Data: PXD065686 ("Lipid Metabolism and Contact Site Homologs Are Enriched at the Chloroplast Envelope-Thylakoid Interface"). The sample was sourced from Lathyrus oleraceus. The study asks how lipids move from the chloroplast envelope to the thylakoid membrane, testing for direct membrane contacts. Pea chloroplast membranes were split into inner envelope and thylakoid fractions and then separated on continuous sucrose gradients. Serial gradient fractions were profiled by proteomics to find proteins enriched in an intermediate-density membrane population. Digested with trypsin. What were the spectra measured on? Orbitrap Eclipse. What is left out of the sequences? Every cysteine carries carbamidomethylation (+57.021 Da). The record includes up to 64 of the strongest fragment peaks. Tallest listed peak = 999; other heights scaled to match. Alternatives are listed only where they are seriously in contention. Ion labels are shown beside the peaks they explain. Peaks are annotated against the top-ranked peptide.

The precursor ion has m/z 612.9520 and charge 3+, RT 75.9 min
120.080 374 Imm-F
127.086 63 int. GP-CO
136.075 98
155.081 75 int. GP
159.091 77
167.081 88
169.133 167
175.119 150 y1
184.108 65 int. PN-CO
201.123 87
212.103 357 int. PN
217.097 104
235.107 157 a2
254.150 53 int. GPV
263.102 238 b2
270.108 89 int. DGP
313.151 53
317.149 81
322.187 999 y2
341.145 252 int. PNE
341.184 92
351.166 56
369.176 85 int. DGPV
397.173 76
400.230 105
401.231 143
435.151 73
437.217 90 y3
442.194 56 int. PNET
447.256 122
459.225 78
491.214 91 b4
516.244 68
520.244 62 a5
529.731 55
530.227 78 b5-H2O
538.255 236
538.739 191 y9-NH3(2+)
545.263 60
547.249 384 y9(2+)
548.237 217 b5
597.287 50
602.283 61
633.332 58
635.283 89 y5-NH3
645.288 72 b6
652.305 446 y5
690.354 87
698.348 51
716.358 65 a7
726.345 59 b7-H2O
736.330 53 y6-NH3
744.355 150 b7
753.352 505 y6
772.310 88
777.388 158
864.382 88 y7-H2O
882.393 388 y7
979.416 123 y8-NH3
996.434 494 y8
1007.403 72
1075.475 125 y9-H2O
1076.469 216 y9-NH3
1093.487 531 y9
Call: FDLDGPVPNETNTDFR
Match confidence: 0.99
Alternatives: none close
Modified residues: none; Monoisotopic mass: 1835.8326 Da; Precursor error: +0.9 ppm; Intensity explained: 75%; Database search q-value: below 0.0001; Protein match: Uncharacterized protein (KIW84_062084, A0A9D5A360); Protein positions: 192-207; Protein's organism: Pisum sativum; Neutral mass: 1835.834 Da